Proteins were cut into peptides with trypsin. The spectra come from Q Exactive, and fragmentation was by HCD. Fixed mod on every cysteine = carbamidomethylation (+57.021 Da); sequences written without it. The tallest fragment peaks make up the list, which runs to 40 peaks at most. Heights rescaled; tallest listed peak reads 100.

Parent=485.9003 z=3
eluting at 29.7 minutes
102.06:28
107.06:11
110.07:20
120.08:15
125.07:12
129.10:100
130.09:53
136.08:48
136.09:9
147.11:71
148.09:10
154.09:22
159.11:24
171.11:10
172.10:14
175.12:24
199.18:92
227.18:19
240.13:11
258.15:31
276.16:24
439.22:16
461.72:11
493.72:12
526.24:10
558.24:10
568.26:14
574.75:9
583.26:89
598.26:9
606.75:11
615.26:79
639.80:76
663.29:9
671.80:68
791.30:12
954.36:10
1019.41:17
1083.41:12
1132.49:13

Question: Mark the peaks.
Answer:
mz,ion
147.11,y1 +K
276.16,y2 +E
439.22,y3 +Y
568.26,y4 +Q[Deamidated]
493.72,y7²⁺ +M[Oxidation]RD
558.24,y8²⁺ +E
615.26,y9²⁺ +N
671.80,y10²⁺ +L
227.18,b2 +IL
129.10,y1-H2O
130.09,y1-NH3
258.15,y2-H2O
461.72,y7-CH4SO²⁺
526.24,y8-CH4SO²⁺
583.26,y9-CH4SO²⁺
606.75,y9-NH3²⁺
639.80,y10-CH4SO²⁺
663.29,y10-NH3²⁺
199.18,a2
102.06,immonium E
136.08,immonium Y

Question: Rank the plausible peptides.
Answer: ILNEM[Oxidation]RDQ[Deamidated]YEK, probability 0.98

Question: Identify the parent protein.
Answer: Keratin, type I cytoskeletal 14 (KRT14, P02533, Homo sapiens), residues 283 to 293 (shared; other genes: 3).